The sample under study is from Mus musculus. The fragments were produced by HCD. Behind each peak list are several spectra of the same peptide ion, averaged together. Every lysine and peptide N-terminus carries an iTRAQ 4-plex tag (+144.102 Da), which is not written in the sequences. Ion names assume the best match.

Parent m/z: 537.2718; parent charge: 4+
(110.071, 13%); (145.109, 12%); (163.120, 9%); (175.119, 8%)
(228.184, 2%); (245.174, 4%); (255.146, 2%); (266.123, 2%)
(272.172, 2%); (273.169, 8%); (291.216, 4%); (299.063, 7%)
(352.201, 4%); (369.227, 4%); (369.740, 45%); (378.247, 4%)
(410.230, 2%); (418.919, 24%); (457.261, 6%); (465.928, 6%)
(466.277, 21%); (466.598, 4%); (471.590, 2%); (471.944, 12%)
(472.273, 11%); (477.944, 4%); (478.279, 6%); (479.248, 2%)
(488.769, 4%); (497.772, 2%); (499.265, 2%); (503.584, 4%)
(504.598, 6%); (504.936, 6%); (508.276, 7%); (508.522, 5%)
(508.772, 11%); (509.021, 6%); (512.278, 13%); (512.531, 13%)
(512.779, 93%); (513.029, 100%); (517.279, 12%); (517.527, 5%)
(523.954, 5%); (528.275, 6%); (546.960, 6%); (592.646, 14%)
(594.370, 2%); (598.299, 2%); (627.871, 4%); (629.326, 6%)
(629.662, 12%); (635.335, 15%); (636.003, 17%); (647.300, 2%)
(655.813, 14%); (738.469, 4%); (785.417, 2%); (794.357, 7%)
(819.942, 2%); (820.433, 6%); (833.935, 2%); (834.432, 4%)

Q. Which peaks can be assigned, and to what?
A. 175.119 -> y1 +R; 272.172 -> y2 +P; 369.227 -> y3 +P; 466.277 -> y4 +P; 738.469 -> y5 +K; 369.740 -> y5 2+; 627.871 -> y8 2+ +KED; 418.919 -> y8 3+; 457.261 -> y9 3+ +D; 785.417 -> y11 2+ +AE; 523.954 -> y11 3+; 273.169 -> b1 +Q; 410.230 -> b2 +H; 647.300 -> b8 2+; 255.146 -> y2-NH3; 352.201 -> y3-NH3; 819.942 -> y12-H3PO4 2+; 479.248 -> b3-H3PO4; 794.357 -> b6-H3PO4; 598.299 -> b8-H3PO4 2+; 655.813 -> b9-H3PO4 2+; 245.174 -> a1; 512.779 -> prec-H3PO4 4+; 499.265 -> EDK-H2O internal; 517.279 -> EDK internal; 110.071 -> imm H; 145.109 -> whole tag; 513.029 -> prec-H3PO4 4+ iso1

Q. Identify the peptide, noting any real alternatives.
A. QHS(ph)AEDKEDKPPPR [99%]

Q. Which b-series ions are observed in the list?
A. b1, b2 and b8.

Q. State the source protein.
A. Protein PRRC2B (Prrc2b, Q7TPM1), residues 477 to 490.